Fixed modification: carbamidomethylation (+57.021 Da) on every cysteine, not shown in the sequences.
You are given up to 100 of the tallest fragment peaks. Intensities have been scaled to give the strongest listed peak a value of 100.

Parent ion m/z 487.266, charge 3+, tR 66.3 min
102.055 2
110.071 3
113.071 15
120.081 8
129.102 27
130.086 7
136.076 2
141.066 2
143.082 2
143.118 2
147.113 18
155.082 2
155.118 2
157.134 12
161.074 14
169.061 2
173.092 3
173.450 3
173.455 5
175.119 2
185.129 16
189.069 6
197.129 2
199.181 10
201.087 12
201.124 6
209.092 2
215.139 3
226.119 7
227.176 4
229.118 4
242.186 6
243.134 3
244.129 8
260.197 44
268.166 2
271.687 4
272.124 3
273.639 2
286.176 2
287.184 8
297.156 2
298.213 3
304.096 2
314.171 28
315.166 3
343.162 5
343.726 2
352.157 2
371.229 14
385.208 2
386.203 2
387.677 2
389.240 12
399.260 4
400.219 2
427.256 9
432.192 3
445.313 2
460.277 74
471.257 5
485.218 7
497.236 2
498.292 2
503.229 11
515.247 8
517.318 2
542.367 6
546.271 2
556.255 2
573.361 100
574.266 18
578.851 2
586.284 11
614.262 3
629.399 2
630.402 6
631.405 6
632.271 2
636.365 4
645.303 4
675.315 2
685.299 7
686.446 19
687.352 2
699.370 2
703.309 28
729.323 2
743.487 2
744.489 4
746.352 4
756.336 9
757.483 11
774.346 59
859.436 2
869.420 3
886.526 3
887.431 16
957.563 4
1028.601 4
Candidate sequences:
1) GMDKAAEAIIAELK, confident
Explained intensity: 82%; Precursor neutral mass: 1458.776 Da
Peak identities: 102.06 (immonium E) | 129.10 (y1-H2O) | 130.09 (y1-NH3) | 143.08 (internal AA) | 147.11 (y1) | 157.13 (internal AI-CO) | 161.07 (a2) | 173.09 (internal AE-CO) | 185.13 (internal AI) | 189.07 (b2) | 199.18 (internal II-CO) | 201.09 (internal AE) | 215.14 (internal EL-CO) | 227.18 (internal II) | 242.19 (y2-H2O) | 243.13 (internal EL) | 244.13 (internal DK) | 260.20 (y2) | 272.12 (internal AAE) | 287.18 (y5^2) | 298.21 (internal AII) | 304.10 (b3) | 314.17 (internal EAI) | 315.17 (internal DKA) | 343.16 (internal AAEA) | 343.73 (y6^2) | 352.16 (b7^2) | 371.23 (y3-H2O) | 385.21 (internal AEAI) | 386.20 (internal DKAA) | 387.68 (b8^2) | 389.24 (y3) | 400.22 (internal KAAE) | 427.26 (internal EAII) | 432.19 (b4) | 460.28 (y4) | 485.22 (b5-H2O) | 503.23 (b5) | 546.27 (a6) | 556.26 (b6-H2O) | 573.36 (y5) | 574.27 (b6) | 578.85 (y11^2) | 636.37 (y12^2) | 675.32 (a7) | 685.30 (b7-H2O) | 686.45 (y6) | 703.31 (b7) | 746.35 (a8) | 756.34 (b8-H2O) | 757.48 (y7) | 774.35 (b8) | 859.44 (a9) | 869.42 (b9-H2O) | 886.53 (y8) | 887.43 (b9) | 957.56 (y9) | 1028.60 (y10)

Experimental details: The study's record names Sulfurospirillum multivorans and Sulfurospirillum cavolei NBRC 109482. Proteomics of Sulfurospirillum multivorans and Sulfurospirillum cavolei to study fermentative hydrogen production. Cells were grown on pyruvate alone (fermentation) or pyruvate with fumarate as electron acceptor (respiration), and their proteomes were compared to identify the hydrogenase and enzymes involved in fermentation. Recorded for this sample: material: cells; extract: crude extract, short SDS gel cleanup. The proteins underwent trypsin digestion. Note that the data were acquired on Orbitrap Fusion with HCD fragmentation.